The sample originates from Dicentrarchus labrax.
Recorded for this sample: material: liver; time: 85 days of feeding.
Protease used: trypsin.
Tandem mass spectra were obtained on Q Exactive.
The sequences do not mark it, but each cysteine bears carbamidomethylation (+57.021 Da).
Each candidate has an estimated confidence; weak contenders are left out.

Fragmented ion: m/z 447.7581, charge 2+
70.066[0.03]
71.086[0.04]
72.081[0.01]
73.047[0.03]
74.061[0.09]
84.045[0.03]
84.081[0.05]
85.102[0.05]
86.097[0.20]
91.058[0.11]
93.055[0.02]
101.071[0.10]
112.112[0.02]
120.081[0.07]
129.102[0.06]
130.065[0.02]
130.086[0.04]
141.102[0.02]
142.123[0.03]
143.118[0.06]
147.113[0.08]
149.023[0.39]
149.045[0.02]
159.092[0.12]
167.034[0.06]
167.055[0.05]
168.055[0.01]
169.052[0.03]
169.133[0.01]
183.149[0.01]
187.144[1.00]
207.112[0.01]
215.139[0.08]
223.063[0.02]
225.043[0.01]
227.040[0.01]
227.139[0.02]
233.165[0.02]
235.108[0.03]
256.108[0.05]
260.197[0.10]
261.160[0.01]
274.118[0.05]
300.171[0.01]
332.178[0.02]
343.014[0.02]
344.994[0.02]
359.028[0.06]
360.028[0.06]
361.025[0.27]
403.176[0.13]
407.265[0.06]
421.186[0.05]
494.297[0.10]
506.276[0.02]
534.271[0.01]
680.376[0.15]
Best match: TLWSFLK
Confidence: 99%
Modifications: none
Error: +0.6 ppm
Source protein: Protein transport protein Sec31A (sec31a, A0A8C4HUC2)
Protein's organism: Dicentrarchus labrax
Observed mass: 893.502 Da
Order taken from the database: T1-L2
Matched peaks:
* 187.144 = a2
* 86.097 = L/I immonium
* 680.376 = y5
* 403.176 = internal WSF-H2O
* 159.092 = W immonium
* 494.297 = y4
* 260.197 = y2
* 74.061 = a1
* 215.139 = b2
* 147.113 = y1
* 120.081 = F immonium
* 407.265 = y3
* 129.102 = y1-H2O
* 421.186 = internal WSF
* 84.081 = K-NH3 immonium
* 274.118 = internal WS
* 256.108 = internal WS-H2O
* 130.086 = y1-NH3
* 235.108 = internal SF
* 332.178 = y5-NH3++
* 233.165 = internal FL-CO
* 207.112 = internal SF-CO
* 300.171 = internal LW
* 261.160 = internal FL
* 534.271 = internal LWSF